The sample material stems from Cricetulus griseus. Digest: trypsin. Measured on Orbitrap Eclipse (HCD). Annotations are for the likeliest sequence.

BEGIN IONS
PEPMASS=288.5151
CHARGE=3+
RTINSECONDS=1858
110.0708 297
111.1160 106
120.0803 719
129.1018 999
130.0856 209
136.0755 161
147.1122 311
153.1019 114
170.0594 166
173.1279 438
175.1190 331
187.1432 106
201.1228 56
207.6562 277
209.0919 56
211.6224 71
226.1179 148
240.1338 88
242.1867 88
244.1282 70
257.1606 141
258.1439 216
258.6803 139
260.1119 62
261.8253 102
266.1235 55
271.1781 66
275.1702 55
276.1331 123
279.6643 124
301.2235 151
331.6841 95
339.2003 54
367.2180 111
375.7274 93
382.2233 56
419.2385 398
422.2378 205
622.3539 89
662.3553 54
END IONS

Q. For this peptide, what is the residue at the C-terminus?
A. Lysine (K).

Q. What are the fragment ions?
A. y1 147.1122, y2 275.1702, y3 422.2378, y3(2+) 211.6224, y5 622.3539, y6(2+) 375.7274, b2 242.1867, y1-H2O 129.1018, y1-NH3 130.0856, y2-H2O 257.1606, y2-NH3 258.1439, y6-NH3(2+) 367.2180, imm F 120.0803

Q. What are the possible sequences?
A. LKTVFQK
Confidence in the match: 0.99
Other contenders: -

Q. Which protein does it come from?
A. Acetyl-CoA acetyltransferase, mitochondrial (Acat1, G3I0C8), residues 264 to 270 (other genes whose proteins hold it: 1).

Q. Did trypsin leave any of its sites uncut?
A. Yes: after K2 (1 in all).

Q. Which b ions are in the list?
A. b2.